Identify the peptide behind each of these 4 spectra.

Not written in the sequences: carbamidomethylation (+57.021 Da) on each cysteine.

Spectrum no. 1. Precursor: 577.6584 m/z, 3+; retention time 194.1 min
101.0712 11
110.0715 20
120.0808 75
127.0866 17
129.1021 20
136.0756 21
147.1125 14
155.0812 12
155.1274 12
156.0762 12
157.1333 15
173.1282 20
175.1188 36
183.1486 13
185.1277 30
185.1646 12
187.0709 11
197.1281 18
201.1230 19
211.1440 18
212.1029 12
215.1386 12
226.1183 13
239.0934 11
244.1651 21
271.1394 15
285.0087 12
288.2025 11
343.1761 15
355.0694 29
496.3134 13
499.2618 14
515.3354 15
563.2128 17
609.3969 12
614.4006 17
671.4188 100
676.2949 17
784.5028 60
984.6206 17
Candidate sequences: {"M[Oxidation]SVDNLATVIGVNLIR": "99%"}
Modifications: oxidation on M1
Elemental formula: C74H131N21O24S
Calculated monoisotopic mass: 1729.9397 Da
Organism: Homo sapiens
Neutral mass: 1729.953 Da
Explained peaks: y1 (175.12), int GVN (271.14), y2 (288.20), b5 (563.21), y5 (614.40), y6 (671.42), b6 (676.29), y7 (784.50), y9 (984.62)

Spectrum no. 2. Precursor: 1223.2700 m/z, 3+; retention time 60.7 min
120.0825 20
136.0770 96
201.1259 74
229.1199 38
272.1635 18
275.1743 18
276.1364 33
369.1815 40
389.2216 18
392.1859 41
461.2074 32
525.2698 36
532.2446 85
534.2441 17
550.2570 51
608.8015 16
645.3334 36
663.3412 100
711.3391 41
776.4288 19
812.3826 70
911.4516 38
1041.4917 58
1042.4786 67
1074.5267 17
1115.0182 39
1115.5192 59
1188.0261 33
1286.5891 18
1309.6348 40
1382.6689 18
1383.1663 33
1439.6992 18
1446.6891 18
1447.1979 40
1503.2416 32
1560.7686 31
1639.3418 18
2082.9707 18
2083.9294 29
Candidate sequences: {"DLYSALIQFFQIFPEYKNNDFYVTGESYAGK": "90%"}
Modifications: none
Elemental formula: C174H243N37O51
Calculated monoisotopic mass: 3666.7559 Da
Organism: Homo sapiens
Neutral mass: 3666.788 Da
Explained peaks: F immonium (120.08), Y immonium (136.08), a2 (201.13), b2 (229.12), int SAL (272.16), y3 (275.17), int QF (276.14), int IQF (389.22), b3 (392.19), b4-H2O (461.21), y5 (525.27), b5-H2O (532.24), b5 (550.26), b6-H2O (645.33), b6 (663.34), y7 (711.34), b7 (776.43), y8 (812.38), y9 (911.45), y18++ (1041.49), y10 (1074.53), y19++ (1115.02), y19++ 13C (1115.52), b11-NH3 (1309.63), y23++ (1382.67), y23++ 13C (1383.17), y24++ (1446.69), y24++ 13C (1447.20), y25++ (1503.24)

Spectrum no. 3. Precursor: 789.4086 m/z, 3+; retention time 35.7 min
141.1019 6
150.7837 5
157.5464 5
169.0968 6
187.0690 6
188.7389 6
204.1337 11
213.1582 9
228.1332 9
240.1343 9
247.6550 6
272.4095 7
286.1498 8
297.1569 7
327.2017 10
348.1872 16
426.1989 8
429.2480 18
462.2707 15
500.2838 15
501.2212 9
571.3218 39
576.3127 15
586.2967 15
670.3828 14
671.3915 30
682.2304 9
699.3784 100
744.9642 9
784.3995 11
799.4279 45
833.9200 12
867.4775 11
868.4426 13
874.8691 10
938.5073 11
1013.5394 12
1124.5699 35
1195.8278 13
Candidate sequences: {"RVENSIPAAGETQNVEVAAGPAGK with an M+1 precursor": "90%"}
Modifications: none
Elemental formula: C99H165N31O36
Calculated monoisotopic mass: 2364.2034 Da
Organism: Homo sapiens
Neutral mass: 2365.204 Da (M+1 peak)
Explained peaks: int PA-CO (141.10), int PA (169.10), y2 (204.13), int PAA (240.13), int PAAG (297.16), int PAAGE (426.20), y5 (429.25), y6 (500.28), y7 (571.32), b5 (586.30), y8 (670.38), y8 13C (671.39), b6 (699.38), y9 (799.43), y18++ (833.92), b8 (867.48), b9 (938.51), b11 (1124.57)

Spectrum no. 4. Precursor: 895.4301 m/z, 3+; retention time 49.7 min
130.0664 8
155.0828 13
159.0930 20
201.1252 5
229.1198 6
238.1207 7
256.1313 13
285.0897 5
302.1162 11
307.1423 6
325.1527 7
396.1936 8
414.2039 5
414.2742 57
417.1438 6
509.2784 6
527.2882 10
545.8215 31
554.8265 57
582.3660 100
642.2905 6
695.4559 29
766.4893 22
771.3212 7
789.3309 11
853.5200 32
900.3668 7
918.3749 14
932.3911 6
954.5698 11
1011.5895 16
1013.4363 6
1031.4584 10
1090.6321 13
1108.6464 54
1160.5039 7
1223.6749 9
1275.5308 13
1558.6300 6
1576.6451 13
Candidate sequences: {"VEDGGTTEELEDWDPGTSALPAPGIK": "99%"}
Modifications: none
Elemental formula: C116H178N28O45
Calculated monoisotopic mass: 2683.2501 Da
Organism: Homo sapiens
Neutral mass: 2683.268 Da
Explained peaks: int PG (155.08), W immonium (159.09), a2 (201.13), b2 (229.12), int PGT-H2O (238.12), int PGT (256.13), int DW (302.12), int PGTSA (414.20), y4 (414.27), int DWD (417.14), int PGTSAL (527.29), y12-H2O++ (545.82), y12++ (554.83), y6 (582.37), y7 (695.46), y8 (766.49), b8-H2O (771.32), b8 (789.33), y9 (853.52), b9-H2O (900.37), b9 (918.37), y10 (954.57), y11 (1011.59), b10 (1031.46), y12-H2O (1090.63), y12 (1108.65), b11 (1160.50), y13 (1223.67), b12 (1275.53), b14-H2O (1558.63), b14 (1576.65)

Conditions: The analysed material came from Homo sapiens. The peptides come from proteins digested with trypsin. The method of fragmentation was HCD.